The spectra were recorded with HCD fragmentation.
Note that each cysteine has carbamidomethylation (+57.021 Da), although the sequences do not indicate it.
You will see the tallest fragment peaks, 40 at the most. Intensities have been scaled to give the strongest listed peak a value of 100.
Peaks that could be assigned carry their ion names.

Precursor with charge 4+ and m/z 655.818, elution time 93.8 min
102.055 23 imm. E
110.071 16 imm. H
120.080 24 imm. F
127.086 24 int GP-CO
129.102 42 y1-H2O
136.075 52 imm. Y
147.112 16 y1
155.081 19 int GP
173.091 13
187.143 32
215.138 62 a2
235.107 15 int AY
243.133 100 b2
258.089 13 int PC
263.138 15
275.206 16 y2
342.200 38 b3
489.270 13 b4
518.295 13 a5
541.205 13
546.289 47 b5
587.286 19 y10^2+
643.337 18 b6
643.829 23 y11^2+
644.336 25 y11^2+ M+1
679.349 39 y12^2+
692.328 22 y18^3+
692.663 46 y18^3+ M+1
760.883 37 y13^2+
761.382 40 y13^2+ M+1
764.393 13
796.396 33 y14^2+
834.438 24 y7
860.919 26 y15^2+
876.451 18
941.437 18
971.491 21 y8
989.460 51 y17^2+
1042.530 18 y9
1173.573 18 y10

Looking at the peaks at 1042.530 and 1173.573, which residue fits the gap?
The gap is 131.043, which matches methionine (M), residue mass 131.040.

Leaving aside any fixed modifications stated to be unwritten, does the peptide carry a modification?
Negative.

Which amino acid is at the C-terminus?
Lysine, K.

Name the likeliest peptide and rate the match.
IEVFGPPCEAYALMAHAMEEVKK (very high, 99%)

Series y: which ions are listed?
y1, y2, y7, y8, y9, y10, y11, y12, y13, y14, y15, y17 and y18.

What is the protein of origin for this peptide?
KH domain-containing, RNA-binding, signal transduction-associated protein 1 (KHDRBS1, Q07666), residues 231 to 253.

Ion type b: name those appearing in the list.
b2, b3, b4, b5 and b6.

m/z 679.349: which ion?
The ion y12^2+ accounts for m/z 679.349: the last 12 residues (ALMAHAMEEVKK), charge 2+.